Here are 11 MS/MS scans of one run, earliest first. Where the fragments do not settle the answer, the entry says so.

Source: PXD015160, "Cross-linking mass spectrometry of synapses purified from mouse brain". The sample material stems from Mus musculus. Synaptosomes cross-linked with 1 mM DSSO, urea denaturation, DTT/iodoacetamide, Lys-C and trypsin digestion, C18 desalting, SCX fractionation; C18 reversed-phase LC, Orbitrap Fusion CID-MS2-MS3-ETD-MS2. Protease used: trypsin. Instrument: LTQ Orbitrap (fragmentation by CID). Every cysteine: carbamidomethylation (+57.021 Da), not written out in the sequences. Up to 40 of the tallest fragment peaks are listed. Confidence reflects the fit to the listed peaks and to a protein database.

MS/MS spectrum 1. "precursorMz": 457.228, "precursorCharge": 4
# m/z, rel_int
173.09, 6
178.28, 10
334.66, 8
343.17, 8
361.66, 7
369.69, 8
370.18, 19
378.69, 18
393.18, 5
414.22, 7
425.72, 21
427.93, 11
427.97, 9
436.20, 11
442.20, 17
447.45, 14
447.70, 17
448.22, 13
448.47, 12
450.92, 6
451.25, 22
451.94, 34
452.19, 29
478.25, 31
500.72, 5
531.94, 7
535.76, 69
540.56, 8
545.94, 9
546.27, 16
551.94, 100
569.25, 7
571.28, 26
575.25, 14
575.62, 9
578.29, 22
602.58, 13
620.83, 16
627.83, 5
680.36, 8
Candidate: TANRNQADGAGTAHVSAGK
Confidence in the match: fairly high
Other candidates: -
Elemental formula: C72H120N28O28; Backbone bonds with an ion: 6 of 18; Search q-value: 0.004
Interpreted peaks: 414.22 (y9^2+) | 478.25 (y11^2+) | 535.76 (y12^2+) | 571.28 (y13^2+) | 551.94 (y17^3+) | 575.62 (y18^3+) | 173.09 (b2) | 343.17 (b6^2+) | 378.69 (b7^2+) | 436.20 (b8^2+) | 334.66 (b6-NH3^2+) | 369.69 (b7-H2O^2+) | 370.18 (b7-NH3^2+)

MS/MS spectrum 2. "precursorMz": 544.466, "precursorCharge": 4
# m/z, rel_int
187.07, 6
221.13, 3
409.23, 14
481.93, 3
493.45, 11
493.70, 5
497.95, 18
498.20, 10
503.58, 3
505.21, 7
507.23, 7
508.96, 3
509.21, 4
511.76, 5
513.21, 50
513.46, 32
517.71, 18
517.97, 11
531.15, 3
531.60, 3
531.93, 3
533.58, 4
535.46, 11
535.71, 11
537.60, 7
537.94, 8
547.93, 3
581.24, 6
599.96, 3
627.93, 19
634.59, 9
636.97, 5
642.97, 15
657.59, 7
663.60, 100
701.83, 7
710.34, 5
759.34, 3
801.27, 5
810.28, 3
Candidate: GESCDIPH[Oxidation]CTDNCGFPHR
Confidence in the match: very low
Other candidates: GESCDIP[Oxidation]HCTDNCGFPHR (very low)
The peaks do not settle the modification site.
Interpreted peaks (top candidate): 409.23 (y3) | 505.21 (y12^3+) | 581.24 (y14^3+) | 634.59 (y15^3+) | 663.60 (y16^3+) | 497.95 (y16^4+) | 187.07 (b2) | 810.28 (b14^2+) | 531.15 (b5-H2O) | 801.27 (b14-H2O^2+) | 498.20 (y16^4+ 13C)

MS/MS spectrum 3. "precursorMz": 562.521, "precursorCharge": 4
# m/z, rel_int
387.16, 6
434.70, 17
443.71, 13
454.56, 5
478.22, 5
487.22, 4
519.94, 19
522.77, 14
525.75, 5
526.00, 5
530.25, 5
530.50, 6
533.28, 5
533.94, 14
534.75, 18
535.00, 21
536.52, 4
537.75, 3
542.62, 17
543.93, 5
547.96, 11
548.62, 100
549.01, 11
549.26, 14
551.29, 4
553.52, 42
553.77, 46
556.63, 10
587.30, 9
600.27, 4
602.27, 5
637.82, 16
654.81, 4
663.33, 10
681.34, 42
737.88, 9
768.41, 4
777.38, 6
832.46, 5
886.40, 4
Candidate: SPSHSSW[Trp->Kynurenin]LSTEGGRDSIQSPK
Confidence in the match: very low
Other candidates: -
Interpreted peaks: 522.77 (y10^2+) | 587.30 (y11^2+) | 637.82 (y12^2+) | 681.34 (y13^2+) | 454.56 (y13^3+) | 737.88 (y14^2+) | 387.16 (b7^2+) | 886.40 (b8) | 443.71 (b8^2+) | 487.22 (b9^2+) | 537.75 (b10^2+) | 602.27 (b11^2+) | 434.70 (b8-H2O^2+) | 478.22 (b9-H2O^2+)

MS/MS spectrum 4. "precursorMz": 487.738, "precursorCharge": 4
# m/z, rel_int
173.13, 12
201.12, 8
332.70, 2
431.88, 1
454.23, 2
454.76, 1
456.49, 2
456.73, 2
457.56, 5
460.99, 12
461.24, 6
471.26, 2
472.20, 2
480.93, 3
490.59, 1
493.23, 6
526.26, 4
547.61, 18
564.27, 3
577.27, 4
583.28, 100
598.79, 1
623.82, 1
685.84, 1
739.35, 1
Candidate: SLGNVFSQIH[Oxidation]CRPDSSK
Confidence in the match: very low
Other candidates: SLGNVFSQIHCRP[Oxidation]DSSK (very low)
The peaks do not settle the modification site.
Interpreted peaks (top candidate): 739.35 (y12^2+) | 493.23 (y12^3+) | 526.26 (y13^3+) | 564.27 (y14^3+) | 583.28 (y15^3+) | 201.12 (b2) | 471.26 (b5) | 454.23 (b5-NH3) | 173.13 (a2)

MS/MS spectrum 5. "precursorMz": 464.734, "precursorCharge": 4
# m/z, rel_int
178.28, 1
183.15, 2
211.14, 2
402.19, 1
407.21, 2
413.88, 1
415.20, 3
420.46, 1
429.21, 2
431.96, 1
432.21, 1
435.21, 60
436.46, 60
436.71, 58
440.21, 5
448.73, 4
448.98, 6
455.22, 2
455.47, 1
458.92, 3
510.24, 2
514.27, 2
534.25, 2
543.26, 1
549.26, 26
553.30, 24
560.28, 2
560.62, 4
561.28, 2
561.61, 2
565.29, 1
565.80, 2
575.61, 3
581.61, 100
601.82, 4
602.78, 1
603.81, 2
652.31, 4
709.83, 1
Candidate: IPGGIDVHTHFQM[Oxidation]PYK
Confidence in the match: fairly high
Other candidates: -
Elemental formula: C85H126N22O23S; Backbone bonds with an ion: 7 of 15; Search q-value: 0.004
Interpreted peaks: 415.20 (y6^2+) | 534.25 (y8^2+) | 602.78 (y9^2+) | 402.19 (y9^3+) | 652.31 (y10^2+) | 435.21 (y10^3+) | 709.83 (y11^2+) | 549.26 (y14^3+) | 581.61 (y15^3+) | 436.46 (y15^4+) | 211.14 (b2) | 553.30 (b6) | 514.27 (b10^2+) | 183.15 (a2) | 448.73 (p-CH4SO^4+) | 440.21 (int PGGID) | 436.71 (y15^4+ 13C) | 448.98 (p-CH4SO^4+ 13C)

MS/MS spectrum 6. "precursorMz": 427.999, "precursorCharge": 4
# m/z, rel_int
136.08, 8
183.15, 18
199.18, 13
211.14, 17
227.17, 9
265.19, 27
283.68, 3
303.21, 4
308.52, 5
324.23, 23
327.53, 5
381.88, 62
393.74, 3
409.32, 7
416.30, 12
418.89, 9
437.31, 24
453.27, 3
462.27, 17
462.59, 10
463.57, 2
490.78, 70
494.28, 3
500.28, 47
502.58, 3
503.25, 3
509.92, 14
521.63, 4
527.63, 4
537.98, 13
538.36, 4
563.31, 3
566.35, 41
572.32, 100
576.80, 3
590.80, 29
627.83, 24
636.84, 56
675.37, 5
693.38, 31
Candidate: PLLLEYGHQELLRK
Confidence in the match: high
Other candidates: -
Elemental formula: C79H129N21O21; Backbone bonds with an ion: 12 of 13; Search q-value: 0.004
Interpreted peaks: 303.21 (y2) | 416.30 (y3) | 265.19 (y4^2+) | 393.74 (y6^2+) | 462.27 (y7^2+) | 308.52 (y7^3+) | 490.78 (y8^2+) | 327.53 (y8^3+) | 572.32 (y9^2+) | 381.88 (y9^3+) | 636.84 (y10^2+) | 693.38 (y11^2+) | 462.59 (y11^3+) | 500.28 (y12^3+) | 537.98 (y13^3+) | 211.14 (b2) | 324.23 (b3) | 437.31 (b4) | 566.35 (b5) | 590.80 (b10^2+) | 521.63 (b13^3+) | 453.27 (y7-H2O^2+) | 563.31 (y9-H2O^2+) | 627.83 (y10-H2O^2+) | 183.15 (a2) | 409.32 (a4) | 538.36 (a5) | 199.18 (int LL-CO) | 227.17 (int LL) | 136.08 (imm(Y))

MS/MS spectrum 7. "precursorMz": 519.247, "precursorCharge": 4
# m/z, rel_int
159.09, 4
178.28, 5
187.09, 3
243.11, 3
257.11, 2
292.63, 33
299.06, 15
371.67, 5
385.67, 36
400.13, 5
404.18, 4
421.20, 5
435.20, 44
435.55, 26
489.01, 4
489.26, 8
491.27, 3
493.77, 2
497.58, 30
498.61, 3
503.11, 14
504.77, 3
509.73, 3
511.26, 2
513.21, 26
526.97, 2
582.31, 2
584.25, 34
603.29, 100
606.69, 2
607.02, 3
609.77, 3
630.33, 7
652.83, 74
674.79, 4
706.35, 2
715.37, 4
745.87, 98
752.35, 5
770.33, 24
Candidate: HDM[Oxidation]LAWVN[Deamidated]DSLHLNYTK
Confidence in the match: low
Other candidates: HDM[Oxidation]LAWVNDSLHLN[Deamidated]YTK (very low)
The peaks do not settle the modification site.
Interpreted peaks (top candidate): 603.29 (y10^2+) | 652.83 (y11^2+) | 435.55 (y11^3+) | 745.87 (y12^2+) | 497.58 (y12^3+) | 400.13 (b3) | 513.21 (b4) | 257.11 (b4^2+) | 584.25 (b5) | 292.63 (b5^2+) | 770.33 (b6) | 385.67 (b6^2+) | 435.20 (b7^2+) | 159.09 (imm(W))

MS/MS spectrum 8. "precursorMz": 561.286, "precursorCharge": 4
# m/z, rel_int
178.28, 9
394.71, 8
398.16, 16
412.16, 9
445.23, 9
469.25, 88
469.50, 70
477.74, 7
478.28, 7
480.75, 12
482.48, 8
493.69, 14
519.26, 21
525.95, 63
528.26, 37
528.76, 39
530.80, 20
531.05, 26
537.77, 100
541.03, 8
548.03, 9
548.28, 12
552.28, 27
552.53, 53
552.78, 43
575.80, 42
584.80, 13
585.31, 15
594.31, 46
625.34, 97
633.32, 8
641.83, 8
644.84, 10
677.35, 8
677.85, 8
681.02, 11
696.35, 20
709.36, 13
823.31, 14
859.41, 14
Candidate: NSLHLLM[Oxidation]ETLNATTPH[Oxidation]YVR
Confidence in the match: very low
Other candidates: NSLHLLM[Oxidation]ETLNATTP[Oxidation]HYVR (very low)
The peaks do not settle the modification site.
Interpreted peaks (top candidate): 394.71 (y6^2+) | 445.23 (y7^2+) | 480.75 (y8^2+) | 537.77 (y9^2+) | 594.31 (y10^2+) | 644.84 (y11^2+) | 709.36 (y12^2+) | 681.02 (y17^3+) | 477.74 (b8^2+) | 528.26 (b9^2+) | 584.80 (b10^2+) | 641.83 (b11^2+) | 677.35 (b12^2+) | 528.76 (y9-H2O^2+) | 585.31 (y10-H2O^2+) | 519.26 (b9-H2O^2+) | 575.80 (b10-H2O^2+) | 677.85 (b12^2+ 13C)

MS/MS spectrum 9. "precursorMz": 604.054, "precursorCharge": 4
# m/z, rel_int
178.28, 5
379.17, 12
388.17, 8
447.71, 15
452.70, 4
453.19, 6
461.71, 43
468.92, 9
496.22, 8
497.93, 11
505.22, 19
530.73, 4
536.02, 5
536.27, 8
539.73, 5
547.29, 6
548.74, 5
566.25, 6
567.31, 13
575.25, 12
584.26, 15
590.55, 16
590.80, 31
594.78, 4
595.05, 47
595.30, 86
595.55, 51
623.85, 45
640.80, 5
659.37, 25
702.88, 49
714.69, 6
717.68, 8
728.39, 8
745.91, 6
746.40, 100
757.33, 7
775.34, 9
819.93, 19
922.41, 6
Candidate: ERLM[Oxidation]NDFSSALN[Deamidated]NFQVVQRK
Confidence in the match: very low
Other candidates: ERLM[Oxidation]NDFSSALNNFQ[Deamidated]VVQRK (very low); ERLM[Oxidation]NDFSSALNN[Deamidated]FQVVQRK (very low); ERLM[Oxidation]NDFSSALNNFQVVQ[Deamidated]RK (very low)
The peaks do not settle the modification site.
Interpreted peaks (top candidate): 567.31 (y9^2+) | 623.85 (y10^2+) | 659.37 (y11^2+) | 702.88 (y12^2+) | 468.92 (y12^3+) | 746.40 (y13^2+) | 497.93 (y13^3+) | 819.93 (y14^2+) | 775.34 (b6) | 388.17 (b6^2+) | 922.41 (b7) | 461.71 (b7^2+) | 505.22 (b8^2+) | 548.74 (b9^2+) | 584.26 (b10^2+) | 640.80 (b11^2+) | 757.33 (b6-H2O) | 379.17 (b6-H2O^2+) | 452.70 (b7-H2O^2+) | 453.19 (b7-NH3^2+) | 496.22 (b8-H2O^2+) | 539.73 (b9-H2O^2+) | 575.25 (b10-H2O^2+)

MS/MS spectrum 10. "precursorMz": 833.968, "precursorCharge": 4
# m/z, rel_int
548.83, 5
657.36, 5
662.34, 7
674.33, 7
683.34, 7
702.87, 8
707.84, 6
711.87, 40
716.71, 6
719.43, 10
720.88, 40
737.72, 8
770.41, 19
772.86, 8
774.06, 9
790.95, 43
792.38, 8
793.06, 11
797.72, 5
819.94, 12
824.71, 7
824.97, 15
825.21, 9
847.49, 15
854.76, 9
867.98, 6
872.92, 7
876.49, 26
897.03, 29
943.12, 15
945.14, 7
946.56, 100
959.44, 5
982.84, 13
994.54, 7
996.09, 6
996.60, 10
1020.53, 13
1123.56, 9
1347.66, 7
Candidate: NIRQEINSPTSTVVVIPSIPHPSLNHGLLAK as its M+1 isotope
Confidence in the match: low
Other candidates: -
Interpreted peaks: 790.95 (y15^2+) | 847.49 (y16^2+) | 897.03 (y17^2+) | 946.56 (y18^2+) | 996.09 (y19^2+) | 720.88 (b13^2+) | 770.41 (b14^2+) | 819.94 (b15^2+) | 876.49 (b16^2+) | 662.34 (b12-H2O^2+) | 711.87 (b13-H2O^2+) | 867.98 (b16-NH3^2+) | 996.60 (y19^2+ 13C)

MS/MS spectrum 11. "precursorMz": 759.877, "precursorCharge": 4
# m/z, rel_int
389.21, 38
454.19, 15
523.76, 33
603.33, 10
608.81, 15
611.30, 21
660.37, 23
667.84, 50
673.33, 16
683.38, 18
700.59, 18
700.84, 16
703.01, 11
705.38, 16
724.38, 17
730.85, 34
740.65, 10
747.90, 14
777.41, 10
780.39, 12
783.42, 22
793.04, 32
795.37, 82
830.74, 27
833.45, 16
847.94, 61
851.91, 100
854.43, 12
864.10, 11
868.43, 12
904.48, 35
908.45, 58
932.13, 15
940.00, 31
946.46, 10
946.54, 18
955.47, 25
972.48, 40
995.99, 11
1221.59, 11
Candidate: TAAW[Trp->Kynurenin]LLTM[Oxidation]NAQLLEDEGLGPDPPHRDR
Confidence in the match: medium
Other candidates: -
Interpreted peaks: 777.41 (y6) | 389.21 (y6^2+) | 523.76 (y9^2+) | 608.81 (y11^2+) | 673.33 (y12^2+) | 730.85 (y13^2+) | 795.37 (y14^2+) | 851.91 (y15^2+) | 972.48 (y17^2+) | 793.04 (y21^3+) | 830.74 (y22^3+) | 868.43 (y23^3+) | 955.47 (y25^3+) | 660.37 (b6) | 908.45 (b8) | 1221.59 (b11)